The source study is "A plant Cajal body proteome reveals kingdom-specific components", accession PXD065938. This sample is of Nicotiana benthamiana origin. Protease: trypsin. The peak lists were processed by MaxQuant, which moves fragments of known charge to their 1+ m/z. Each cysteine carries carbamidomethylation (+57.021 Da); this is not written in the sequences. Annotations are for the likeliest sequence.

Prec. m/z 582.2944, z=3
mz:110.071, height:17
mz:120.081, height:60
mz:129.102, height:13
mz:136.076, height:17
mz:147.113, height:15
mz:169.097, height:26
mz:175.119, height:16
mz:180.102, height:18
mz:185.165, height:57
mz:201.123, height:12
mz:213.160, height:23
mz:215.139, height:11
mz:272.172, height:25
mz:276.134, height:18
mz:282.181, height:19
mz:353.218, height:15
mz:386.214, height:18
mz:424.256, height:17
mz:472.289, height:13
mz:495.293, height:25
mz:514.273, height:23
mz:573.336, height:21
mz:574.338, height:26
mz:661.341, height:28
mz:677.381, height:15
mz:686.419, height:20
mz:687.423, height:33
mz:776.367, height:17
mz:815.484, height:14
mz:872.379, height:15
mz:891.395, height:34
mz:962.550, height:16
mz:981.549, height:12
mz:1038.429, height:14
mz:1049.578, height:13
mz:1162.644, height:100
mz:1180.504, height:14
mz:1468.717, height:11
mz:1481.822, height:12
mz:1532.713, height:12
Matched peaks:
- immonium F, 120.081
- a2, 185.165
- y7, 891.395
- y5, 661.341
- y2, 272.172
- b2, 213.160
- y4, 514.273
- LPA internal, 282.181
- y3, 386.214
- y6, 776.367
- y1, 175.119
- PALA internal, 353.218
- y10, 1180.504
- y14, 1532.713
Putative IDs:
1. VLPALASAMDDFQNPR (prob. 80%)
2. VLPALAAAM[Oxidation]DDFQNPR (prob. 10%)
Measured neutral mass: 1743.861 Da